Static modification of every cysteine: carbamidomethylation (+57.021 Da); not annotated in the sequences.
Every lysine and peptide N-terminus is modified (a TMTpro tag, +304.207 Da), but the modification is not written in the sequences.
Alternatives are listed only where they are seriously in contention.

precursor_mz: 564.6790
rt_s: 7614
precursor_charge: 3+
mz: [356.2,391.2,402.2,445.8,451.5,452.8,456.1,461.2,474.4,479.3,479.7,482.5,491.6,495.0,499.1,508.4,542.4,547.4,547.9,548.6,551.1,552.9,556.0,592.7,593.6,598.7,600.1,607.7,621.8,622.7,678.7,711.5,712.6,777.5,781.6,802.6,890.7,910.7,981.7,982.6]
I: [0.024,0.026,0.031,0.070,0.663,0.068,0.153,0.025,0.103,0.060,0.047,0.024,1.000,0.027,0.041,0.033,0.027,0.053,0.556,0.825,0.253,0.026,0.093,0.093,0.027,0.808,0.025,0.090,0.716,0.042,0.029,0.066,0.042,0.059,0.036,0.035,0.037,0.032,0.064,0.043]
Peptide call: SYLIEALFK (confident)
Elemental formula: C69[13C]14H132N12[15N]4O20
Calculated monoisotopic mass: 1691.0155 Da
Precursor error: -0.2 ppm
Share of listed intensity explained: 64%
Cleavages seen: 5 of 8
Protein match: Retinol-binding protein 3 (Rbp3, P49194)
Protein positions: 725-733
Species: Mus musculus
Order taken from the database: S1-I4
Ions assigned: 451.5 y1+ | 598.7 y2+ | 711.5 y3+ | 781.6 b4+ | 910.7 b5+ | 456.1 b5++ | 981.7 b6+ | 491.6 b6++ | 547.9 b7++ | 621.8 b8++ | 982.6 b6+ iso1

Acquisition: Sample organism: Mus musculus. The proteins had been digested by trypsin. Spectra were recorded on Orbitrap Eclipse using CID fragmentation. Fragment masses are of low resolution, good to about 0.5 m/z.